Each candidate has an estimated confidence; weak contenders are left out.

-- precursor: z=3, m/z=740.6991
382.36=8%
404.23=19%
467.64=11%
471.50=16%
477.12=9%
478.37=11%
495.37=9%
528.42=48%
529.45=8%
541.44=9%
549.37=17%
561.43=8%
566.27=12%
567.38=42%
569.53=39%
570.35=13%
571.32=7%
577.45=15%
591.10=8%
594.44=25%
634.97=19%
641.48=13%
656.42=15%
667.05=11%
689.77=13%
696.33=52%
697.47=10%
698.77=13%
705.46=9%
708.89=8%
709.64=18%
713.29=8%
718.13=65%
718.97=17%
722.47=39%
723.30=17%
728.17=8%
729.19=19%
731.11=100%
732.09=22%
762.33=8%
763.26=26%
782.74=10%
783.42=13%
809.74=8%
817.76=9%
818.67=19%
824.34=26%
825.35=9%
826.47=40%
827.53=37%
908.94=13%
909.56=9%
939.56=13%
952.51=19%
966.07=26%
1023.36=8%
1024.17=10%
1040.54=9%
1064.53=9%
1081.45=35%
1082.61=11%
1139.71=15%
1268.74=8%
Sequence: KIIDVSPGETVEQQEYNDR (99%)
Molecular formula: C94H150N26O36 | Cleavages seen: 11 of 18 | Stretches of unproven order: K1-V5, P7-E9, D18-R19
Interpreted peaks:
382.36=8% ?
404.23=19% y3
467.64=11% ?
471.50=16% ?
477.12=9% ?
478.37=11% ?
495.37=9% ?
528.42=48% ?
529.45=8% ?
541.44=9% y8^2 or a5
549.37=17% y4-H2O
561.43=8% b11-H2O^2
566.27=12% ?
567.38=42% y4
569.53=39% b5
570.35=13% ?
571.32=7% ?
577.45=15% ?
591.10=8% y9^2
594.44=25% ?
634.97=19% b12^2
641.48=13% y10^2
656.42=15% b6
667.05=11% ?
689.77=13% ?
696.33=52% y5
697.47=10% y5+i
698.77=13% b13^2
705.46=9% ?
708.89=8% ?
709.64=18% ?
713.29=8% ?
718.13=65% ?
718.97=17% ?
722.47=39% ?
723.30=17% ?
728.17=8% ?
729.19=19% ?
731.11=100% ?
732.09=22% ?
762.33=8% ?
763.26=26% b14^2
782.74=10% ?
783.42=13% ?
809.74=8% ?
817.76=9% ?
818.67=19% ?
824.34=26% y6
825.35=9% y6+i
826.47=40% y14^2
827.53=37% ?
908.94=13% b16^2
909.56=9% ?
939.56=13% b9
952.51=19% y7
966.07=26% b17^2
1023.36=8% ?
1024.17=10% ?
1040.54=9% b10
1064.53=9% y8-NH3
1081.45=35% y8
1082.61=11% y8+i
1139.71=15% b11
1268.74=8% b12

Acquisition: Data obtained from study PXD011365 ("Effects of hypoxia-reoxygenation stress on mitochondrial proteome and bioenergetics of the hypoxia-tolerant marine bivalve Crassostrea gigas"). Organism: Magallana gigas. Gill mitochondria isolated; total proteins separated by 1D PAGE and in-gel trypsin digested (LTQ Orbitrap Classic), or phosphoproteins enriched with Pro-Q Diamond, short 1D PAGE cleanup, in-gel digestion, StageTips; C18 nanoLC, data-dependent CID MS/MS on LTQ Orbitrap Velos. Conditions of this sample: material: gill mitochondria. The digesting enzyme was trypsin. Fragmentation used: CID. Fragments were measured at unit resolution, so match them within 0.5 m/z.